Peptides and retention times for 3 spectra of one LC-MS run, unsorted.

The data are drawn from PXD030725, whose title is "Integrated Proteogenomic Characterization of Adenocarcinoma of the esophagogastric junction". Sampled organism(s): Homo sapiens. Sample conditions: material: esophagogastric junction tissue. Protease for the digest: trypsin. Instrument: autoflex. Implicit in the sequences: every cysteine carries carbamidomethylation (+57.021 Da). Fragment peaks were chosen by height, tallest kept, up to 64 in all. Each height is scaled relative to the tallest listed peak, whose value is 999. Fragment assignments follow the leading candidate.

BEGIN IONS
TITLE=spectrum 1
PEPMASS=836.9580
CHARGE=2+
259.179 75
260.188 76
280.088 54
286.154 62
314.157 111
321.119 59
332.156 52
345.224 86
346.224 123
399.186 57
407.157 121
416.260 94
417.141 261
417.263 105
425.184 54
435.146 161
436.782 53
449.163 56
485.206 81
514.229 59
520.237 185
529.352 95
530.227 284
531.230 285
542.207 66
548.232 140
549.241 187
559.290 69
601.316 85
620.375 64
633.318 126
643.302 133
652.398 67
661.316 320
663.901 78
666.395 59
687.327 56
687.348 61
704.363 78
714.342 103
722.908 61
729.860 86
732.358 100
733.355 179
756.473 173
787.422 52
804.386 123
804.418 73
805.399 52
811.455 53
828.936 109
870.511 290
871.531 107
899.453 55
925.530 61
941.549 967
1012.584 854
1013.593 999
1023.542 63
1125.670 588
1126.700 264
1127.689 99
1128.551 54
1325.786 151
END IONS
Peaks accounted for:
345.224 y3
416.260 y4
417.141 b4-18
530.227 b5-18
548.232 b5
643.302 b6-18
661.316 b6
704.363 a7
714.342 b7-18
732.358 b7
756.473 y7
870.511 y8
941.549 y9
1012.584 y10
1013.593 y10 isotope
1125.670 y11
1325.786 y13
Best candidate: N[Deamidated]TMSLLAANNLLAGLR
Confidence in the match: near certain, 98%
RT: 85.3 min

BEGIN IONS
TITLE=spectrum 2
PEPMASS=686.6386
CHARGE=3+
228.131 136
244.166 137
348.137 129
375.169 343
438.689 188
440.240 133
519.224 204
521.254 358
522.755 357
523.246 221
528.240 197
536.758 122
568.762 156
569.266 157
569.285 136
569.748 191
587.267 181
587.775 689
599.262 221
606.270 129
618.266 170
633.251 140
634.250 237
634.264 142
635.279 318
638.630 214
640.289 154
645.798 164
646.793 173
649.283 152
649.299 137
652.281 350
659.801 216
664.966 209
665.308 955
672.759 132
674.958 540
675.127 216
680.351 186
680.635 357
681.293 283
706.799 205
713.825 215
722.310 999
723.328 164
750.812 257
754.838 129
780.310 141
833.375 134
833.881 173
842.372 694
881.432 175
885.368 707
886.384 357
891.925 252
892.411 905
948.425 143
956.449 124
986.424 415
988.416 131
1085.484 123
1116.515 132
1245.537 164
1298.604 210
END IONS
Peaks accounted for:
375.169 b3
528.240 b9-17^2+
536.758 b9^2+
587.267 b10^2+
618.266 y6-17
633.251 b5
635.279 y6
640.289 y12-18^2+
649.283 y12^2+
659.801 b11-18^2+
665.308 p-64^3+
680.635 p-18^3+
722.310 y7
833.375 y15-18^2+
833.881 y15-17^2+
842.372 y15^2+
885.368 y8
891.925 y16^2+
986.424 y9
1085.484 y10
Best candidate: M[Oxidation]QVEEKPDVTYSDVGGCK
Confidence in the match: near certain, 99%
RT: 21.5 min

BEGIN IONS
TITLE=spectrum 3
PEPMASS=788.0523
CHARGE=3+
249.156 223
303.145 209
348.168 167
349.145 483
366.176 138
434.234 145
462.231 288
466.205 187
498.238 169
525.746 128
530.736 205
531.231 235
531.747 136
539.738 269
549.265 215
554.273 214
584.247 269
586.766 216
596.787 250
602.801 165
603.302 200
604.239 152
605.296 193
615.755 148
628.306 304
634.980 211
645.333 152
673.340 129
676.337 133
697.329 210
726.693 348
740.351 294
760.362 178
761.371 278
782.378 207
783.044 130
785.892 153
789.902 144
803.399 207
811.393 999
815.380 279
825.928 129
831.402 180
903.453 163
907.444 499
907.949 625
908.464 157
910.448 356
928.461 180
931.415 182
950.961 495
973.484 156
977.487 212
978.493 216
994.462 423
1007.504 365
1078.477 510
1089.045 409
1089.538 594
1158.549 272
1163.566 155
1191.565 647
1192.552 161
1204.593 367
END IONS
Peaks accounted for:
303.145 y2
349.145 b3
366.176 int(HDI)
462.231 b4
549.265 b5
554.273 y9^2+
602.801 y10^2+
603.302 y10^2+ isotope
628.306 b11^2+
645.333 y5
676.337 b12-17^2+
760.362 y6
782.378 p-17^3+
831.402 y7
907.444 y15^2+
907.949 y15^2+ isotope
950.961 y16^2+
994.462 y8
1007.504 y17^2+
1089.045 y18^2+
1089.538 y9-18
1158.549 b10
1204.593 y10
Best candidate: GQYISPFHDIPIYADKDVFH
Confidence in the match: near certain, 99%
RT: 66.2 min